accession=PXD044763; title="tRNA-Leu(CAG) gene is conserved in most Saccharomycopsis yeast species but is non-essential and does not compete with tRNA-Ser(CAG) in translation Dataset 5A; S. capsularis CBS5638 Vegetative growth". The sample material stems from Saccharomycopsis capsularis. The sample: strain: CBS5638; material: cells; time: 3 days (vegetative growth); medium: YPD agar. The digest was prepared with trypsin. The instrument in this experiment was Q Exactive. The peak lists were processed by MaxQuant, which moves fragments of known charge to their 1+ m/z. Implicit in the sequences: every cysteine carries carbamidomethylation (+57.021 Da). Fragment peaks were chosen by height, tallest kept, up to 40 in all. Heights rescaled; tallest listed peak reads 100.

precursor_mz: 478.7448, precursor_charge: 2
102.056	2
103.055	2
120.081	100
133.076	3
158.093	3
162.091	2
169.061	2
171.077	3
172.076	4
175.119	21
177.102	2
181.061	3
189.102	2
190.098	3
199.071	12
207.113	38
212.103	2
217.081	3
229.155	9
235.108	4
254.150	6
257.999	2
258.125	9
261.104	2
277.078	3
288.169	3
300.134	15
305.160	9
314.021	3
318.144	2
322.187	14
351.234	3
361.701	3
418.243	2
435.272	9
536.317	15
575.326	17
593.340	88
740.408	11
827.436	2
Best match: (+42.01)-SSFGTLFR [very strong]
Mass error: -1.3 ppm
Explained intensity: 81%
Bonds covered: 7 of 7
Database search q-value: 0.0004
Protein match: Chorismate synthase (DASC09_001790, A0AAV5QDU5)
Observed mass: 955.475 Da
Residues the ladder does not order: none
Fragment assignments: a1 at 102.06, immonium F at 120.08, y1-17 at 158.09, y1 at 175.12, b2-18 at 199.07, internal SF-28 at 207.11, b2 at 217.08, internal SF at 235.11, y5-18^2 at 288.17, y2-17 at 305.16, y2 at 322.19, y6-18^2 at 361.70, y3-17 at 418.24, y3 at 435.27, y4 at 536.32, y5-18 at 575.33, y5 at 593.34, y6 at 740.41, y7 at 827.44